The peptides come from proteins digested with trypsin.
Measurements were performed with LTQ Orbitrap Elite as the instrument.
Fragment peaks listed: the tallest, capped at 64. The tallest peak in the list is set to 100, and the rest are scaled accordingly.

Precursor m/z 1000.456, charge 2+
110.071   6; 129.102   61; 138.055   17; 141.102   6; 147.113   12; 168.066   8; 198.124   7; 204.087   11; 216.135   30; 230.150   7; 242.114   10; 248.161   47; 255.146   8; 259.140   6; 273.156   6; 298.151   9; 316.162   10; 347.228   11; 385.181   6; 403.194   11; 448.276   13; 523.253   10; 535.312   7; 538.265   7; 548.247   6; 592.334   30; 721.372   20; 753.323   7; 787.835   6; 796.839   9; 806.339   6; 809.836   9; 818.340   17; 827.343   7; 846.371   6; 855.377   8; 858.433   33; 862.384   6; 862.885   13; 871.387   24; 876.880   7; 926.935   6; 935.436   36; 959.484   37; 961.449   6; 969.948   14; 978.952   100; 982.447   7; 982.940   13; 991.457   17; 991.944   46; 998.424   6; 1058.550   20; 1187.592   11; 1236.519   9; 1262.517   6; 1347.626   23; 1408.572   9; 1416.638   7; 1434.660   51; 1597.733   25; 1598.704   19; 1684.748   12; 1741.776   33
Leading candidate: [Carbamyl]-SKGSYSC[Carbamidomethyl]EVTHEGSTVTK - 75%; SK[Carbamyl]GSYSC[Carbamidomethyl]EVTHEGSTVTK - 10%
The fragments leave the site open.
Precursor neutral mass: 1998.897 Da
Peak annotations (best match): imm(H) at 110.071, y1-H2O at 129.102, y1 at 147.113, y2-H2O at 230.150, b2-NH3 at 242.114, y2 at 248.161, int. KGS-H2O at 255.146, b2 at 259.140, int. KGS at 273.156, b3-H2O at 298.151, b3 at 316.162, y3 at 347.228, b4-H2O at 385.181, b4 at 403.194, y4 at 448.276, y5 at 535.312, b5-H2O at 548.247, y6 at 592.334, y7 at 721.372, b15-H2O++ at 818.340, b15++ at 827.343, y8 at 858.433, y16-H2O++ at 862.384, y16-NH3++ at 862.885, y16++ at 871.387, b16++ at 876.880, y17-NH3++ at 926.935, y17++ at 935.436, y9 at 959.484, precursor-H2O++ at 991.457, precursor-NH3++ at 991.944, y10 at 1058.550, y11 at 1187.592, b11-NH3 at 1262.517, y12 at 1347.626, b12 at 1408.572, y13-H2O at 1416.638, y13 at 1434.660, y14 at 1597.733, y15 at 1684.748, y16 at 1741.776